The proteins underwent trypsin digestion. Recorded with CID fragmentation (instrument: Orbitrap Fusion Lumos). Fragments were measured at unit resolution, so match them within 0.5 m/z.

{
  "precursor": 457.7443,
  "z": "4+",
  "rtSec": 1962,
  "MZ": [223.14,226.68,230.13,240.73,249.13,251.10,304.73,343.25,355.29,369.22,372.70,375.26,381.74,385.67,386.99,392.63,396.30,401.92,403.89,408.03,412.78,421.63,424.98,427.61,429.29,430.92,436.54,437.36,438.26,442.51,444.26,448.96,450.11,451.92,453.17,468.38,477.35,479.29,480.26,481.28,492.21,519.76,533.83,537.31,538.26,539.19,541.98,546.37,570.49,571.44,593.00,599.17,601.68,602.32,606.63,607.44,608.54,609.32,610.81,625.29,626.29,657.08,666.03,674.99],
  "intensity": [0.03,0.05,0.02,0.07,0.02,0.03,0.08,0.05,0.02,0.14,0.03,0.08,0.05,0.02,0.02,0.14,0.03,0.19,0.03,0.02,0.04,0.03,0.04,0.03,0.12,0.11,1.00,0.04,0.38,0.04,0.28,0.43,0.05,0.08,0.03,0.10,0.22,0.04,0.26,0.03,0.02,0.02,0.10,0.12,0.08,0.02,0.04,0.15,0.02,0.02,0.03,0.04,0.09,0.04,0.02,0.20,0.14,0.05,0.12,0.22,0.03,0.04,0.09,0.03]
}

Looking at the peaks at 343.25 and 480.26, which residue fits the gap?
Measured gap 137.01 versus residue mass 137.06: a match to histidine (H).

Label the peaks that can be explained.
m/z 375.26: y(3)
m/z 538.26: y(4)
m/z 625.29: y(5)
m/z 438.26: y(7)++
m/z 546.37: y(9)++
m/z 610.81: y(10)++
m/z 343.25: b(1)
m/z 480.26: b(2)
m/z 304.73: b(3)++
m/z 369.22: b(4)++
m/z 477.35: b(6)++
m/z 533.83: b(7)++
m/z 468.38: b(6)-H2O++
m/z 481.28: b(2) iso1
m/z 539.19: y(4) iso1
m/z 626.29: y(5) iso1

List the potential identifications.
(+229.16)-IHQESELHSYLSR [secure]

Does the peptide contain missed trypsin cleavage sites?
No missed cleavages.

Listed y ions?
y3, y4, y5, y7, y9 and y10.